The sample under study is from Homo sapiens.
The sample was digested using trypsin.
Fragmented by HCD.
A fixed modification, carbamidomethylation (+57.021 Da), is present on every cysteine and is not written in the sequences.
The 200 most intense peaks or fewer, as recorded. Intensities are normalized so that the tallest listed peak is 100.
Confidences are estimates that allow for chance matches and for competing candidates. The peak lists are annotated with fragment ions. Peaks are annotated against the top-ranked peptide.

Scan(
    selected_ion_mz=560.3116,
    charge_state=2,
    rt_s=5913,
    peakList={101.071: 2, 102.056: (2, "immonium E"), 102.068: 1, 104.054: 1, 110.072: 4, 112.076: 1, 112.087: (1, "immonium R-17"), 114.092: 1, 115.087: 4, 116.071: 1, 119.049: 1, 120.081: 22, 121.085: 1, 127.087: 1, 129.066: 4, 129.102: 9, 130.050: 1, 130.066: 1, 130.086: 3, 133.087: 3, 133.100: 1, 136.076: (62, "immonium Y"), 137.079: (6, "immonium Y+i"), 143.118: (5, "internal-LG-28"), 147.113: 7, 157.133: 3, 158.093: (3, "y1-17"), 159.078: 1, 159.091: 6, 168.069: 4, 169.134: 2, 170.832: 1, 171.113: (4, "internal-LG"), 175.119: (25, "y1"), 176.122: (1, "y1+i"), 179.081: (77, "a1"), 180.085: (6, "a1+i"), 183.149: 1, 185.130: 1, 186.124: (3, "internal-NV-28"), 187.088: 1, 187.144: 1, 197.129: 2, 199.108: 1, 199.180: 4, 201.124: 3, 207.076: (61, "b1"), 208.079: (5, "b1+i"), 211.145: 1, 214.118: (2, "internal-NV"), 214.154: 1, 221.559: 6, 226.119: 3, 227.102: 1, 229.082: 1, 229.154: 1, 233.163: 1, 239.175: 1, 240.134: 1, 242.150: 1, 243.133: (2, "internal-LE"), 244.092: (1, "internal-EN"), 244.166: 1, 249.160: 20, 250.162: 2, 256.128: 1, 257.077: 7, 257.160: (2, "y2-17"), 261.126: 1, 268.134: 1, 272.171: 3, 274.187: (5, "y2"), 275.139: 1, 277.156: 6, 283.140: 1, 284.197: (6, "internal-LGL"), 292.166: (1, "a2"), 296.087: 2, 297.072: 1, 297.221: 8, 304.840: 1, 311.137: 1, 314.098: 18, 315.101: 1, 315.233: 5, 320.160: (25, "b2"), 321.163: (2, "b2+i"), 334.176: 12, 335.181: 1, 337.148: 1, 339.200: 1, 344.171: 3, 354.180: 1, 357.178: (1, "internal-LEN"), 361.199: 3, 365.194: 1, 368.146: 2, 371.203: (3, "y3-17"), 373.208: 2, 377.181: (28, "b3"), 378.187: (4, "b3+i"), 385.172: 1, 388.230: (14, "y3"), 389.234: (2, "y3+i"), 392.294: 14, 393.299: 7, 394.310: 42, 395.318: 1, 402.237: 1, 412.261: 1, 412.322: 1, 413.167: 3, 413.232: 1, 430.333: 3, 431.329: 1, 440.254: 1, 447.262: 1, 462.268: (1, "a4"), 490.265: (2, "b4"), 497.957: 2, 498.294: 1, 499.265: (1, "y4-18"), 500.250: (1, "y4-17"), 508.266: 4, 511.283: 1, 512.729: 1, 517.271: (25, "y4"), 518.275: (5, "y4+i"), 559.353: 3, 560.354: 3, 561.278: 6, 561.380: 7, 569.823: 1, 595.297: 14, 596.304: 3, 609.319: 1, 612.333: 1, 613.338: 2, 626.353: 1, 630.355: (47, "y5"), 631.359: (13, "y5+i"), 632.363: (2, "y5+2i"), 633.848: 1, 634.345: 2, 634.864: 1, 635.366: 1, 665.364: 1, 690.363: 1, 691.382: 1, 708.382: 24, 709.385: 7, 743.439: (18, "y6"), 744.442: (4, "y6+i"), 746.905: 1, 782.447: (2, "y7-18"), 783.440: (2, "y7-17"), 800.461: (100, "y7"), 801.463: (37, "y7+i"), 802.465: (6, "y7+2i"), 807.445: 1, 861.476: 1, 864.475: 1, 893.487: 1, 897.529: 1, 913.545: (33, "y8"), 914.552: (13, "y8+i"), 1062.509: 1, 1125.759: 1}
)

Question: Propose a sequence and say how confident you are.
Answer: (carb)-YLGLLENVR
Assignment confidence: 99%

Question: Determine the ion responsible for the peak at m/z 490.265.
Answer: m/z 490.265 is labelled b4, which refers to the first 4 residues (YLGL), charge 1+.

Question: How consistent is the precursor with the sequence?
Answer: The error is +0.2 ppm, given a calculated m/z of 560.3115.

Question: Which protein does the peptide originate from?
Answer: Unconventional myosin-Ia (MYO1A, Q9UBC5), residues 611 to 619 (other genes whose proteins hold it: 3).

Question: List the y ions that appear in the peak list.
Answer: y1, y2, y3, y4, y5, y6, y7 and y8.